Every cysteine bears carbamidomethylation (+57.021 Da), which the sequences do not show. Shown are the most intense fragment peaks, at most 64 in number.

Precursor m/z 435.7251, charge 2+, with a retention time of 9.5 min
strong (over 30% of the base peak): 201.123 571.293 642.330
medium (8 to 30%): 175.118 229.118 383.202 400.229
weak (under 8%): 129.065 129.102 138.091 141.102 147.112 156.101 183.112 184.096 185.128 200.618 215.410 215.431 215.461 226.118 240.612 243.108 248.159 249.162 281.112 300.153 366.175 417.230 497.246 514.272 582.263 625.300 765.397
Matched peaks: 175.12 y1, 400.23 y3, 514.27 y4, 571.29 y5, 642.33 y6, 229.12 b2, 300.15 b3, 383.20 y3-NH3, 497.25 y4-NH3, 625.30 y6-NH3, 201.12 a2, 129.07 internal-AG, 185.13 internal-LA, 226.12 internal-PQ, 243.11 internal-AGN
Suggested sequence: DLAGNPQR, near certain
Modified residues: none
Theoretical neutral mass: 869.4355 Da
Matched intensity: 88%
From protein: Mucin-2 (Fcgbpl1, E9PVG8)
Stretches of unproven order: D1-L2, P6-Q7

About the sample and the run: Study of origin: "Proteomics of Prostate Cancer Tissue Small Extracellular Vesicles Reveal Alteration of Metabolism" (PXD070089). Biological source: Mus musculus. Conditions of this sample: material: prostate tissue small extracellular vesicles; extract: ultracentrifugation with iodixanol density cushion. The proteins underwent trypsin digestion. The instrument in this experiment was Q Exactive HF; ions were fragmented by HCD.